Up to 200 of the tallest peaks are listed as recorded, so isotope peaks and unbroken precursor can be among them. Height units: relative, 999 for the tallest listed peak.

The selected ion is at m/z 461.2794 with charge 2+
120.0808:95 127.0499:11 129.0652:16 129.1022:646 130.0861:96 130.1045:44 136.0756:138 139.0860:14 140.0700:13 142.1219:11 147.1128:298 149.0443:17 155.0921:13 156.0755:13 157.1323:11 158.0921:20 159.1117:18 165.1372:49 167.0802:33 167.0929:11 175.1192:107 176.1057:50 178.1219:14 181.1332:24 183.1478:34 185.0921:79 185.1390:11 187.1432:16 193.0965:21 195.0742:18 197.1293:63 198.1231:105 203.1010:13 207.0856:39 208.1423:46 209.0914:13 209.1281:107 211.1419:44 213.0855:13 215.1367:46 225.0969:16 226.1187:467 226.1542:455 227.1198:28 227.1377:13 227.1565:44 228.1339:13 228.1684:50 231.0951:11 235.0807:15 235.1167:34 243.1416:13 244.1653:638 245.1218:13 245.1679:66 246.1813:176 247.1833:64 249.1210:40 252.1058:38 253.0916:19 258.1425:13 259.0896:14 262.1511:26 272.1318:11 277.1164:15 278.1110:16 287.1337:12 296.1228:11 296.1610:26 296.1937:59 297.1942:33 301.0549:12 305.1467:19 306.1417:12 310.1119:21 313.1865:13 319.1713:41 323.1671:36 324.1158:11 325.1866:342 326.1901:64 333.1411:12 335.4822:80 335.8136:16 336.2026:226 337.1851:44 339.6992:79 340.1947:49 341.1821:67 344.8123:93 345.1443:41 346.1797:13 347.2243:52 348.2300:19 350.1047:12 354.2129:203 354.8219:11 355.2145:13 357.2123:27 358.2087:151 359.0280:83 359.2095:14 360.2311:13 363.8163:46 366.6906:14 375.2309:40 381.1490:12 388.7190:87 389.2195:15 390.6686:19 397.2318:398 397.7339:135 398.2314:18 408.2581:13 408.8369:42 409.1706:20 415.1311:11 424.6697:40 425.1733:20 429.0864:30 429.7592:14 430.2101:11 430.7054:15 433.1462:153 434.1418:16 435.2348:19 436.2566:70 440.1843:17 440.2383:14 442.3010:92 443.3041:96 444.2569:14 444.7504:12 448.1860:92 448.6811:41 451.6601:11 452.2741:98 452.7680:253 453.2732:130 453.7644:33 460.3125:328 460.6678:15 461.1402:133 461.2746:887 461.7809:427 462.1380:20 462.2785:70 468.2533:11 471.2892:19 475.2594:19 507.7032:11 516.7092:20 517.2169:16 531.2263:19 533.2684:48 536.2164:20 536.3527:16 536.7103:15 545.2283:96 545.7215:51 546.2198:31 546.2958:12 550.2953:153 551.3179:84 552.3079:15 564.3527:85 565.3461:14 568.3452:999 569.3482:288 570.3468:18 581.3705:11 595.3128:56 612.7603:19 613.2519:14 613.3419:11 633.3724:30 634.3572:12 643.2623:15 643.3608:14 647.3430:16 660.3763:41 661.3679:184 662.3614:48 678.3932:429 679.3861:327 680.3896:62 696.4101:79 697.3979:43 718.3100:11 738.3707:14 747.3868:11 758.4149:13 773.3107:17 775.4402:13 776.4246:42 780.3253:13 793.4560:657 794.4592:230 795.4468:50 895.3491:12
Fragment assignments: y1-18 = 129.10, y1-17 = 130.09, y1-18 iso1 = 130.10, y1 = 147.11, internal PL-28 = 183.15, internal PQ-28 = 198.12, b2-18 = 208.14, b2-17 = 209.13, internal PL = 211.14, internal PQ = 226.12, b2 = 226.15, internal PQ iso1 = 227.12, y2-17 = 227.14, b2 iso1 = 227.16, internal LN = 228.13, y2 = 244.17, y2 iso1 = 245.17, internal PLN = 325.19, internal PLN iso1 = 326.19, b3-18 = 336.20, b3-17 = 337.19, b6^2 = 339.70, y6-17^2 = 340.19, y3-17 = 341.18, b3 = 354.21, b3 iso1 = 355.21, y3 = 358.21, y3 iso1 = 359.21, y7-17^2 = 388.72, y7-17^2 iso1 = 389.22, y7^2 = 397.23, y7^2 iso1 = 397.73, internal PQPL = 436.26, precursor-18^2 = 452.27, precursor-17^2 = 452.77, precursor-17^2 iso1 = 453.27, y4 = 471.29, a5 = 536.35, internal PQPLN = 550.30, y5-17 = 551.32, b5 = 564.35, y5 = 568.35, y5 iso1 = 569.35, y5 iso2 = 570.35, b6-18 = 660.38, b6-17 = 661.37, b6 = 678.39, y6 = 696.41, b7-17 = 758.41, b7 = 775.44, y7-17 = 776.42, y7 = 793.46, y7 iso1 = 794.46
Sequence: KPQPLNPK
Posterior probability: 99%
Lower-ranked matches: none
Mods: none; Elemental formula: C42H72N12O11; Intensity explained: 58%; Backbone bonds with an ion: 7 of 7; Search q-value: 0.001; Source protein: Beta-crystallin B2 (CRYBB2, P02522); Neutral mass: 920.544 Da; Cleavage: one end was not made by the enzyme

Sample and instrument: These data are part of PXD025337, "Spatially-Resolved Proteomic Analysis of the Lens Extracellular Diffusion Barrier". Organism(s): Bos taurus. Sample conditions: material: lens cortex (laser capture microdissected). Proteins were cut into peptides with trypsin. Which instrument and fragmentation? Q Exactive Plus and HCD.